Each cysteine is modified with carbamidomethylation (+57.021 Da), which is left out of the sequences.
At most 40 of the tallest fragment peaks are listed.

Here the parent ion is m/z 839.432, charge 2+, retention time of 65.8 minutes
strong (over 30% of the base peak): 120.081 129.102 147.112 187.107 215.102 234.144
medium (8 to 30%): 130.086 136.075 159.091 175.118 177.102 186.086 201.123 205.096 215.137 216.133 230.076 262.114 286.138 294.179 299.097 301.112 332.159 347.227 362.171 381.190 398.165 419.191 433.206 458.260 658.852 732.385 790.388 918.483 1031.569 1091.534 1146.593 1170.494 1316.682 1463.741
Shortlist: {"DVFGLDLKENEALSK": 0.99}
Modifications: none | Chemical formula: C74H120N18O26 | Monoisotopic mass: 1676.8621 Da | Matched intensity: 73% | Cleavages seen: 10 of 14 | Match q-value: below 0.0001 | Source protein: Probable ATP-dependent RNA helicase DDX10 (Ddx10, Q80Y44)
Peak annotations: 120.081: imm. F; 129.102: y1-H2O; 130.086: y1-NH3; 147.112: y1; 177.102: internal-FG-CO; 187.107: a2; 201.123: internal-LS; 205.096: internal-FG; 215.102: b2; 216.133: y2-H2O; 234.144: y2; 286.138: internal-GLD; 347.227: y3; 362.171: b3; 419.191: b4; 433.206: internal-FGLD; 658.852: y12^2; 732.385: y13^2; 790.388: y7; 918.483: y8; 1031.569: y9; 1146.593: y10; 1316.682: y12

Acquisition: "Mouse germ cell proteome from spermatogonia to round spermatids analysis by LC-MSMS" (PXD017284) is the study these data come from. The sample originates from Mus musculus. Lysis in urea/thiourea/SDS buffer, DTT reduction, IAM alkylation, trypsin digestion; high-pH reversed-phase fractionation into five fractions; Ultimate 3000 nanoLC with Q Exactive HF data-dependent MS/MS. Recorded for this sample: material: male germ cells; fraction: fraction 1. Digestion was done with trypsin. These are HCD spectra acquired on Q Exactive HF.